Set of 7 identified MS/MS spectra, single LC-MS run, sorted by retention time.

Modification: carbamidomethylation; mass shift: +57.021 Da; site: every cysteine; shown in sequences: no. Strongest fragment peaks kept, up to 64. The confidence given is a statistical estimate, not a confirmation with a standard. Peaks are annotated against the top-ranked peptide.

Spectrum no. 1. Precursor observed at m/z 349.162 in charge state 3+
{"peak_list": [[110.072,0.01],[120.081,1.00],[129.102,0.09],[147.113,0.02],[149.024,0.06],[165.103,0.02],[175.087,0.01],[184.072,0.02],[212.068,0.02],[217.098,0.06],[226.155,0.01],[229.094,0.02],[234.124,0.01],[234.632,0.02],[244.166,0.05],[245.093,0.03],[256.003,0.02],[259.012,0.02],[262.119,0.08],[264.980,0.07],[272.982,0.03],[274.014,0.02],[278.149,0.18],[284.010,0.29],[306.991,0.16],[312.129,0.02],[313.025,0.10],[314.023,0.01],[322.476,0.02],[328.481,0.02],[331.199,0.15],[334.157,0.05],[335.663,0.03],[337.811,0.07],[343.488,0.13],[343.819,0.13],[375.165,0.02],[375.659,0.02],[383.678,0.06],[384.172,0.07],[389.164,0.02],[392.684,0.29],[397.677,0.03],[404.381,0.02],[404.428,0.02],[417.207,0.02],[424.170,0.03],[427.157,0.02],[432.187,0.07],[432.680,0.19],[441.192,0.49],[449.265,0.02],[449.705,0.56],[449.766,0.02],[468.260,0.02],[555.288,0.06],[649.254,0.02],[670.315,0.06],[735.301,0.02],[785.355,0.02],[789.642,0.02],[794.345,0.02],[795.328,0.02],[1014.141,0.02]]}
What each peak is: 147.113 = y1, 244.166 = y2, 331.199 = y3, 468.260 = y4, 234.632 = y4(2+), 555.288 = y5, 278.149 = y5(2+), 670.315 = y6, 335.663 = y6(2+), 392.684 = y7(2+), 449.705 = y8(2+), 262.119 = b2, 129.102 = y1-H2O, 226.155 = y2-H2O, 383.678 = y7-H2O(2+), 384.172 = y7-NH3(2+), 441.192 = y8-NH3(2+), 245.093 = b2-NH3, 234.124 = a2, 343.488 = p-NH3(3+), 229.094 = internal NN, 312.129 = internal SHS, 427.157 = internal DSHS, 110.072 = Imm-H, 120.081 = Imm-F, 343.819 = p-NH3(3+) isotope
Sequences that fit:
* FNNDSHSPK	99%
Elemental formula: C44H64N14O16

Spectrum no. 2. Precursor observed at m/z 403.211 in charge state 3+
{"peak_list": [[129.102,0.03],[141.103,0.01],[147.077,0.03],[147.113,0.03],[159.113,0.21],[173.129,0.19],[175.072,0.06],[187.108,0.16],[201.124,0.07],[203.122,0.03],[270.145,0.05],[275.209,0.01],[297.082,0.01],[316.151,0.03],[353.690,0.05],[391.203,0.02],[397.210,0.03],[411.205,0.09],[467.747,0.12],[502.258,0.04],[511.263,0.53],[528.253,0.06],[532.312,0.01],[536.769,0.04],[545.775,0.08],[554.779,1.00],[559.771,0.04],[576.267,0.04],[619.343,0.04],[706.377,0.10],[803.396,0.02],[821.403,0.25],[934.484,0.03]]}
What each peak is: 147.113 = y1, 275.209 = y2, 532.312 = y4, 619.343 = y5, 706.377 = y6, 353.690 = y6(2+), 821.403 = y7, 411.205 = y7(2+), 934.484 = y8, 467.747 = y8(2+), 511.263 = y9(2+), 554.779 = y10(2+), 187.108 = b2, 129.102 = y1-H2O, 803.396 = y7-H2O, 545.775 = y10-H2O(2+), 159.113 = a2, 397.210 = p-H2O(3+), 147.077 = internal SS-CO, 173.129 = internal SI-CO, 175.072 = internal SS, 201.124 = internal SI, 316.151 = internal SID
Sequences that fit:
* VSSIDSSEQKK	99%
Elemental formula: C49H86N14O21

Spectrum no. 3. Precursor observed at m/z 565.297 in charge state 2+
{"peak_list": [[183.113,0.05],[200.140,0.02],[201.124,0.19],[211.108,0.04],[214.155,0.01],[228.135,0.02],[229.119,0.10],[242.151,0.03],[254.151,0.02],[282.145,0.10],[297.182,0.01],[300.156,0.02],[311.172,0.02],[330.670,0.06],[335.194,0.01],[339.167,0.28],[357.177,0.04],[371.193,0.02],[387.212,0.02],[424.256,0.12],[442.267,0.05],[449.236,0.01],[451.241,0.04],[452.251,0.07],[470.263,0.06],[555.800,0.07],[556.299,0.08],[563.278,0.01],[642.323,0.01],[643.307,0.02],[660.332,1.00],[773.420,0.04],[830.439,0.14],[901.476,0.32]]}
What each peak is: 335.194 = y3, 449.236 = y4, 563.278 = y5, 282.145 = y5(2+), 660.332 = y6, 330.670 = y6(2+), 773.420 = y7, 387.212 = y7(2+), 830.439 = y8, 901.476 = y9, 451.241 = y9(2+), 229.119 = b2, 300.156 = b3, 357.177 = b4, 470.263 = b5, 642.323 = y6-H2O, 643.307 = y6-NH3, 211.108 = b2-H2O, 339.167 = b4-H2O, 452.251 = b5-H2O, 201.124 = a2, 442.267 = a5, 228.135 = internal VAG, 242.151 = internal AGL
Sequences that fit:
* Q[Deamidated]VAGLPNNSTK	99%
Elemental formula: C47H80N14O18

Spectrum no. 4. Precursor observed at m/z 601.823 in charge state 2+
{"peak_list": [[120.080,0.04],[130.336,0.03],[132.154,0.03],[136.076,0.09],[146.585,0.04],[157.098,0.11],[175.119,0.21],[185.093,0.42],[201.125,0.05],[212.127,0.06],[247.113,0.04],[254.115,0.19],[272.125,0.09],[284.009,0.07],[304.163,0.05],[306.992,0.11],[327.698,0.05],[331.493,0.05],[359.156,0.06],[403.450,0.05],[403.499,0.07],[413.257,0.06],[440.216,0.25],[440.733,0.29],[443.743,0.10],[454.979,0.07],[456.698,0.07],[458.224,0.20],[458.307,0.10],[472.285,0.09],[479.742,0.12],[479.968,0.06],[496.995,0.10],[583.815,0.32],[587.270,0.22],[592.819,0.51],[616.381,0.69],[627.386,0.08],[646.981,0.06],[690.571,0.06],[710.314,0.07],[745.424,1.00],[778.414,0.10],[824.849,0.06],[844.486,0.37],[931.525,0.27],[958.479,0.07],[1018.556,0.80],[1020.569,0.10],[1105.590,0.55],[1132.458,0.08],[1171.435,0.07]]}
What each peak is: 175.119 = y1, 458.307 = y4, 616.381 = y6, 745.424 = y7, 844.486 = y8, 931.525 = y9, 1018.556 = y10, 1105.590 = y11, 185.093 = b2, 272.125 = b3, 359.156 = b4, 458.224 = b5, 587.270 = b6, 254.115 = b3-H2O, 440.216 = b5-H2O, 157.098 = a2, 592.819 = p-H2O(2+)
Sequences that fit:
* PSSSVQ[Deamidated]GTGLIR	99%
Elemental formula: C50H87N15O19

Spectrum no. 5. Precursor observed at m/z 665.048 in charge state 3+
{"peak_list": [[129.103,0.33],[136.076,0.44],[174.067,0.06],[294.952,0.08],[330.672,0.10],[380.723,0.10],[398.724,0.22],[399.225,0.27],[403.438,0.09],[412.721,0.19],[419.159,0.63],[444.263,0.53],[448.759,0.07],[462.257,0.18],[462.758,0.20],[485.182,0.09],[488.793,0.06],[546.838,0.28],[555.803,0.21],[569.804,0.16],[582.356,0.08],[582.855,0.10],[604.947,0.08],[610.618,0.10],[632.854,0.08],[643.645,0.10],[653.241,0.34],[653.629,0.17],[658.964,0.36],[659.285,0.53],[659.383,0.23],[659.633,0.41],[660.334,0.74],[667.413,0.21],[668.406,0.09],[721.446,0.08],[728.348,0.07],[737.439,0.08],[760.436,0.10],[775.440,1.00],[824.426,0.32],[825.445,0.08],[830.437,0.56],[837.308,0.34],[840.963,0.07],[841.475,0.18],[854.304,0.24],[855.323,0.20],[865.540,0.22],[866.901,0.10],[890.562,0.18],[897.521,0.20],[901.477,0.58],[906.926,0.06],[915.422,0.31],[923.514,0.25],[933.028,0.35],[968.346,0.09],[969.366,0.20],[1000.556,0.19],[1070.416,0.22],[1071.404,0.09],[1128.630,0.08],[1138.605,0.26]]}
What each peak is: 660.334 = y6, 330.672 = y6(2+), 830.437 = y8, 901.477 = y9, 1000.556 = y10, 775.440 = y15(2+), 840.963 = y16(2+), 897.521 = y17(2+), 933.028 = y18(2+), 444.263 = b4, 737.439 = b7, 865.540 = b8, 546.838 = b10(2+), 582.356 = b11(2+), 667.413 = b13(2+), 129.103 = y1-H2O, 555.803 = y11-H2O(2+), 488.793 = b9-NH3(2+), 659.383 = p-NH3(3+), 582.855 = b11(2+) isotope
Sequences that fit:
* KALMPPVKQVAGLPNNSTK	99%
Elemental formula: C88H153N25O25S

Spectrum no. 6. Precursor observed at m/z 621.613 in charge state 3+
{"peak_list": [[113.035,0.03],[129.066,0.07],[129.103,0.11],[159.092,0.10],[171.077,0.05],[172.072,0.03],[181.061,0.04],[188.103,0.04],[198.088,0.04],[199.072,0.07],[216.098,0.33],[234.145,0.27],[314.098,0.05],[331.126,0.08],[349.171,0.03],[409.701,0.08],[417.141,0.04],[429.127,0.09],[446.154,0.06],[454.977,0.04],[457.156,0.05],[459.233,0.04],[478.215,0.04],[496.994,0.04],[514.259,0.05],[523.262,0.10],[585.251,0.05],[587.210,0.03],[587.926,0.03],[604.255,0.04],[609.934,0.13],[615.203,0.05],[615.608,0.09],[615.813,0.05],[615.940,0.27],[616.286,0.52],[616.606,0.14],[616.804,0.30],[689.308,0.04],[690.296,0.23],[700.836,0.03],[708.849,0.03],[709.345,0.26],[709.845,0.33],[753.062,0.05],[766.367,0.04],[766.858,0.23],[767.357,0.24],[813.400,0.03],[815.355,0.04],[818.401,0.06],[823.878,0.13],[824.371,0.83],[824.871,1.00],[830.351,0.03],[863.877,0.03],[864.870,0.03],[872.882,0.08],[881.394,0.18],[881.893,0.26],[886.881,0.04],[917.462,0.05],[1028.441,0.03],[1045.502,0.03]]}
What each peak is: 234.145 = y2, 349.171 = y3, 478.215 = y4, 690.296 = y6, 818.401 = y7, 409.701 = y7(2+), 917.462 = y8, 459.233 = y8(2+), 523.262 = y9(2+), 709.345 = y11(2+), 766.858 = y12(2+), 824.371 = y13(2+), 881.394 = y14(2+), 587.926 = y14(3+), 216.098 = b2, 331.126 = b3, 446.154 = b4, 815.355 = b13(2+), 129.103 = y1-H2O, 514.259 = y9-H2O(2+), 700.836 = y11-NH3(2+), 872.882 = y14-NH3(2+), 198.088 = b2-H2O, 199.072 = b2-NH3, 314.098 = b3-NH3, 429.127 = b4-NH3, 615.203 = b5-NH3, 188.103 = a2, 615.608 = p-H2O(3+), 615.940 = p-NH3(3+), 417.141 = internal DDW, 457.156 = internal PDEN[Deamidated], 159.092 = Imm-W, 709.845 = y11(2+) isotope, 767.357 = y12(2+) isotope, 824.871 = y13(2+) isotope, 881.893 = y14(2+) isotope
Sequences that fit:
* TNDDWWQVKPDEN[Deamidated]SK	99%
Elemental formula: C81H115N21O30

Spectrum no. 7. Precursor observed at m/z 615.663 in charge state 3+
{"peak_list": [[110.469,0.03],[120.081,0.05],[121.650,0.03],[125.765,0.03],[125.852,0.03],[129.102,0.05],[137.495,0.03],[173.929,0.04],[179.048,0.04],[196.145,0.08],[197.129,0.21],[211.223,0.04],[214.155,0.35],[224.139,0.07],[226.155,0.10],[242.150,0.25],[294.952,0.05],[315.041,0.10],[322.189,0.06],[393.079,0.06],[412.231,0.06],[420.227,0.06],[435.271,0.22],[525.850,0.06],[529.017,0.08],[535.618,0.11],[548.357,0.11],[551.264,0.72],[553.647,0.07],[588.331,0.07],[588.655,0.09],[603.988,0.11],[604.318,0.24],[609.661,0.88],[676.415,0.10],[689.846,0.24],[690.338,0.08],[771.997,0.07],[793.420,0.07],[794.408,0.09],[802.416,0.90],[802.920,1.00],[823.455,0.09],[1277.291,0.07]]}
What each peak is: 322.189 = y2, 435.271 = y3, 548.357 = y4, 676.415 = y5, 823.455 = y6, 412.231 = y6(2+), 689.846 = y11(2+), 802.416 = y13(2+), 242.150 = b2, 793.420 = y13-H2O(2+), 224.139 = b2-H2O, 214.155 = a2, 609.661 = p-H2O(3+), 226.155 = internal PK, 120.081 = Imm-F, 802.920 = y13(2+) isotope
Sequences that fit:
* QLPKPNQDTM[Oxidation]QILFR	99%
Elemental formula: C81H133N23O24S

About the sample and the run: Sampled organism(s): Homo sapiens. Digestion was done with trypsin. The data were collected using HCD fragmentation.